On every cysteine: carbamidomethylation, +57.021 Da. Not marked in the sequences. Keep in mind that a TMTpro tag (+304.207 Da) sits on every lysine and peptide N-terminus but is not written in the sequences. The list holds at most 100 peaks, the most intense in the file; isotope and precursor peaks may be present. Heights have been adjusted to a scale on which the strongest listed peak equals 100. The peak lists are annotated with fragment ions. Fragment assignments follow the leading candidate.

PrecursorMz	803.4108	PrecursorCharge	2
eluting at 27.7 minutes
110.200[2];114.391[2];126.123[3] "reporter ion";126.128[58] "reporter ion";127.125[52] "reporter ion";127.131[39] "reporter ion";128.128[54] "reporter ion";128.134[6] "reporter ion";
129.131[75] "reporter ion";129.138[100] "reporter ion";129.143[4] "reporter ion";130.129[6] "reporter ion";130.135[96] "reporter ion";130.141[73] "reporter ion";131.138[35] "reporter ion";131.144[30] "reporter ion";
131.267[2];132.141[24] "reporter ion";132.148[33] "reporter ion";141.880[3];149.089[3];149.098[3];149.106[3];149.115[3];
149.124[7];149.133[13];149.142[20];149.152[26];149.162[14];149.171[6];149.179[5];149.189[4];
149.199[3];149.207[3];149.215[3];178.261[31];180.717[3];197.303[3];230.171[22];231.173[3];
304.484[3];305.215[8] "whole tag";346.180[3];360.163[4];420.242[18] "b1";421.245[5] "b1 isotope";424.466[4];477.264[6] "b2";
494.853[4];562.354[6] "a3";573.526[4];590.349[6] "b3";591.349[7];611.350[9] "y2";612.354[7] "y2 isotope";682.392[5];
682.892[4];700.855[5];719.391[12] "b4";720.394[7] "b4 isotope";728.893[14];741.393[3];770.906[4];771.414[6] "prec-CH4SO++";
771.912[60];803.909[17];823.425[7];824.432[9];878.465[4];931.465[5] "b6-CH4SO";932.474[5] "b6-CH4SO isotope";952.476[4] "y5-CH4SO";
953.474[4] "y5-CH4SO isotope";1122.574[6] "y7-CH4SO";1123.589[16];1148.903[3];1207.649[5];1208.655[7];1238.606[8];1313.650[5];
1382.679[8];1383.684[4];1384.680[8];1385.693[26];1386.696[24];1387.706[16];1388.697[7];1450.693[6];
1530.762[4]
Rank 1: DGLEM[+15.9949]EKC
Reliability: 0.90
Chemical formula: C54[13C]14H114N12[15N]4O23S2
Calculated mass: 1604.8035 Da
Intensity explained: 62%
Bonds covered: 5 of 7
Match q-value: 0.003
Protein match: Translationally-controlled tumor protein (Tpt1, P63028)
Residues: 165-172
Organism: Mus musculus
Observed mass: 1604.807 Da

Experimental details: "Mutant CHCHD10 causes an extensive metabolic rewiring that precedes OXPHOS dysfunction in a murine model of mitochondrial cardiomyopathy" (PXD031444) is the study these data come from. The material is from Mus musculus. Recorded for this sample: material: heart. The digest was prepared with trypsin. For these measurements the instrument was Orbitrap Fusion Lumos and fragmentation was done by HCD.